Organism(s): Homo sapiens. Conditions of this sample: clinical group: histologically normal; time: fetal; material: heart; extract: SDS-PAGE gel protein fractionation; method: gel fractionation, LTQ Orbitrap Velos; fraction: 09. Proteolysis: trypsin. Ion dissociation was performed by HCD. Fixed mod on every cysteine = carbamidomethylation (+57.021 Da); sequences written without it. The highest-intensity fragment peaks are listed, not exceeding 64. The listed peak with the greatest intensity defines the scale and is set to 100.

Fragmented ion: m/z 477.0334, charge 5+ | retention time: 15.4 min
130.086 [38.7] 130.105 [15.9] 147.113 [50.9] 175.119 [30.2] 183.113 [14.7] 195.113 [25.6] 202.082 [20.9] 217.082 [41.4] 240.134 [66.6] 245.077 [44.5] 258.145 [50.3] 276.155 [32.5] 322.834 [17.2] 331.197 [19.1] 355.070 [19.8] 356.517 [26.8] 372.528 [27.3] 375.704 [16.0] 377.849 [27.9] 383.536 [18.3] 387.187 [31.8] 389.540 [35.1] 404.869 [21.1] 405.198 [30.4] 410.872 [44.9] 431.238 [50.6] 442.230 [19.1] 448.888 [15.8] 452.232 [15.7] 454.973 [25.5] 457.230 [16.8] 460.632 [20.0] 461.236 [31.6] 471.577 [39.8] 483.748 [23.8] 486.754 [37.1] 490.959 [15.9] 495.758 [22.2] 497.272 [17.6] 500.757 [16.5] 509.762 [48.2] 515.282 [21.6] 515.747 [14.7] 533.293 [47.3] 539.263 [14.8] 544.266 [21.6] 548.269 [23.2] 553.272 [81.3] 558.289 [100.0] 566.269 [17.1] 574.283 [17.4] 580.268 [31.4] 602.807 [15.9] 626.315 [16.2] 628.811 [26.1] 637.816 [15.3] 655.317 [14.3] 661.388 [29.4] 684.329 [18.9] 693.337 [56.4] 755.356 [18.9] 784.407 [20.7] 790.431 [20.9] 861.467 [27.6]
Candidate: EKKEEEKM[Oxidation]EVDEAEKKEEK, very strong
Modifications: oxidation on M8; Elemental formula: C98H165N25O41S; Calculated monoisotopic mass: 2380.1316 Da; Intensity explained: 49%; Cleavages seen: 13 of 18; From protein: 26S proteasome non-ATPase regulatory subunit 1 (PSMD1, Q99460); Residues: 847-865; Observed mass: 2380.131 Da
Ion assignments: 130.086 -> y1-NH3 | 147.113 -> y1 | 217.082 -> internal DE-CO | 240.134 -> b2-H2O | 245.077 -> internal DE | 258.145 -> b2 | 276.155 -> y2 | 331.197 -> y5²⁺ | 387.187 -> b6²⁺ | 405.198 -> y3 | 431.238 -> y7²⁺ | 442.230 -> b7-H2O²⁺ | 486.754 -> y8-H2O²⁺ | 495.758 -> y8²⁺ | 497.272 -> b4-H2O | 515.282 -> b4 | 515.747 -> b8-H2O²⁺ | 533.293 -> y4 | 544.266 -> y9-H2O²⁺ | 553.272 -> y9²⁺ | 580.268 -> b9-H2O²⁺ | 602.807 -> y10²⁺ | 626.315 -> b5-H2O | 661.388 -> y5 | 755.356 -> b6-H2O | 790.431 -> y6 | 861.467 -> y7